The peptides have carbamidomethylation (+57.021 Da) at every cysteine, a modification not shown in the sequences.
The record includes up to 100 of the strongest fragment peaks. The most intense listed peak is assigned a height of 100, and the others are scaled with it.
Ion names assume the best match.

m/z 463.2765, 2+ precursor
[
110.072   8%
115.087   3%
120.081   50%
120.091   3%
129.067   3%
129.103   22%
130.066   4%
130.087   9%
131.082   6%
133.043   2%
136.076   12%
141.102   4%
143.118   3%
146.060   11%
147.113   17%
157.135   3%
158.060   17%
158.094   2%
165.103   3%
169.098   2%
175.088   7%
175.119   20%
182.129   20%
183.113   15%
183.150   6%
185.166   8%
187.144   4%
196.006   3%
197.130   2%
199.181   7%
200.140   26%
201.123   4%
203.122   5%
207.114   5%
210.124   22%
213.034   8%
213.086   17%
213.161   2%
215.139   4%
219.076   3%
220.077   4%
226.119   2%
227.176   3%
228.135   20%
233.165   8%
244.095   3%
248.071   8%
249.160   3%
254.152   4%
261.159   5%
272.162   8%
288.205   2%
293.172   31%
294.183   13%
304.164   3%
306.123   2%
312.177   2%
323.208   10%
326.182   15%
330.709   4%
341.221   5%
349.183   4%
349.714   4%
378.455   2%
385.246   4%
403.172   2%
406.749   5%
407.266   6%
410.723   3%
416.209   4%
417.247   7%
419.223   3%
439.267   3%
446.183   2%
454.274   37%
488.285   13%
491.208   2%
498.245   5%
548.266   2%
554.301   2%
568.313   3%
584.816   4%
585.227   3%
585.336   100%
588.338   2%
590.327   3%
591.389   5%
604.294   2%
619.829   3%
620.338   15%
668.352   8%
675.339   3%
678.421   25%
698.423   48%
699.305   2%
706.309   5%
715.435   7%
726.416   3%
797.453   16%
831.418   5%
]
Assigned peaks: 175.12 [y(1)+], 304.16 [y(2)+], 417.25 [y(3)+], 488.29 [y(4)+], 585.34 [y(5)+], 293.17 [y(5)++], 698.42 [y(6)+], 349.71 [y(6)++], 228.14 [b(2)+], 341.22 [b(3)+], 158.09 [y(1)-NH3+], 568.31 [y(5)-NH3+], 210.12 [b(2)-H2O+], 323.21 [b(3)-H2O+], 200.14 [a(2)+], 454.27 [prec-H2O++]
Assignment: QVLPALER, probability 99%
PTMs: none; Formula: C41H72N12O12; Precursor error: -0.9 ppm; Bond coverage: 6 of 7; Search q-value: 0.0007

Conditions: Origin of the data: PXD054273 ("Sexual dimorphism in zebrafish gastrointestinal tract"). The analysed material came from Danio rerio. Sample details: material: gastrointestinal tract. Protein digestion was performed with trypsin. Spectra were acquired by HCD fragmentation; the instrument was Q Exactive HF.